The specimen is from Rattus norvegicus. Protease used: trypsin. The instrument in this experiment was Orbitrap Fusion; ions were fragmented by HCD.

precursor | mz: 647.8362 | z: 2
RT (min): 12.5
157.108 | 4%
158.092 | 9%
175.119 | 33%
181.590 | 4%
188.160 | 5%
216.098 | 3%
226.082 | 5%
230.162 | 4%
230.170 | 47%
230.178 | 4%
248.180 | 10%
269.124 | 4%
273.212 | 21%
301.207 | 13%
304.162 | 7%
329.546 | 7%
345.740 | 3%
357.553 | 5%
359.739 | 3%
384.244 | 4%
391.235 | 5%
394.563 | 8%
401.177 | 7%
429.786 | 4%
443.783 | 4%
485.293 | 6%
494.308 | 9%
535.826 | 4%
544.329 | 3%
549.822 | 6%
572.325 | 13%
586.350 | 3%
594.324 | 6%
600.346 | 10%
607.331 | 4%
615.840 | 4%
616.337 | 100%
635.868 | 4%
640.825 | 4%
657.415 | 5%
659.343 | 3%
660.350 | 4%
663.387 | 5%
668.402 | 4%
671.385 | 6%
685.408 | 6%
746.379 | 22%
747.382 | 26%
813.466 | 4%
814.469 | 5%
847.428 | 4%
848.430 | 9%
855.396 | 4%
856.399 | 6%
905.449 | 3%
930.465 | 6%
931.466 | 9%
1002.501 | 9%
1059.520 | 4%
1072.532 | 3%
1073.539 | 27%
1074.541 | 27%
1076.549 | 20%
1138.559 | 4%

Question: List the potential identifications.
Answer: (tmt)-AM(ox)TSLQNER
Probability correct: 0.99
Runners-up: none

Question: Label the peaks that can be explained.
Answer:
m/z 230.170: intact tag
m/z 175.119: y1
m/z 746.379: y6
m/z 273.212: a1
m/z 301.207: b1
m/z 572.325: b4-CH4SO
m/z 158.092: y1-NH3
m/z 401.177: y3-NH3
m/z 304.162: y2
m/z 930.465: y8-CH4SO
m/z 685.408: b5-CH4SO
m/z 485.293: b3-CH4SO
m/z 384.244: b2-CH4SO
m/z 847.428: y7
m/z 157.108: y1-H2O
m/z 813.466: b6-CH4SO
m/z 659.343: y5

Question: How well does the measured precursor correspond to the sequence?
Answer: From the calculated m/z, 647.8348, an error of +2.2 ppm follows.

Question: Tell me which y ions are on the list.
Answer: y1, y2, y5, y6 and y7.

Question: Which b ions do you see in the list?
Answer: b1.